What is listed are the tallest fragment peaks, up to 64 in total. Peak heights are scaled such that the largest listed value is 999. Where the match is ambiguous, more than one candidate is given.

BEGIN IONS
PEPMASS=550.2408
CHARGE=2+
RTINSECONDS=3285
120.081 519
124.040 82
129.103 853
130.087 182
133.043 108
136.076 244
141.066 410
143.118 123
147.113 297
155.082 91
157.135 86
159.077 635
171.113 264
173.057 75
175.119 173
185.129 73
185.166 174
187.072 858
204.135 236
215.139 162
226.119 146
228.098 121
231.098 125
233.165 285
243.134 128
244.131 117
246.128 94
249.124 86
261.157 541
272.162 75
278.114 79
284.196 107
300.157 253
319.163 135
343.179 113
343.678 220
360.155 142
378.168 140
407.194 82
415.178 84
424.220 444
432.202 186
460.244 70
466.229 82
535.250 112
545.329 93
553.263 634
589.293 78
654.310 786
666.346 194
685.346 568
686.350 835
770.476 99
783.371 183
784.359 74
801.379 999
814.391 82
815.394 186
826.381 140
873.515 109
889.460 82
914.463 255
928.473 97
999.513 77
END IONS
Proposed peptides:
1. DGTC(cam)ISFDGK [very strong]
PTMs: carbamidomethylation on C4; Molecular formula: C45H70N12O18S; Error: +1.7 ppm; Intensity explained: 23%; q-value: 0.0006; Stretches of unproven order: D1-G2
Interpreted peaks: 120.081: F immonium; 129.103: y1-H2O; 130.087: y1-NH3; 133.043: C(cam) immonium; 147.113: y1; 173.057: b2; 204.135: y2; 319.163: y3; 466.229: y4; 535.250: y5-H2O; 553.263: y5; 666.346: y6; 826.381: y7
Likely co-fragmented peptide: GEIFTEYNK (2+, m/z 550.77): 187.072: b2; 261.157: y2; 300.157: b3; 424.220: y3; 654.310: y5; 801.379: y6; 914.463: y7

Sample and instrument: This one is from Bombyx mori. Conditions of this sample: material: whole animal; time: pupa, day 3 post-pupation; stage: pupa. Protease used: trypsin. Setup: Orbitrap Exploris 480, HCD.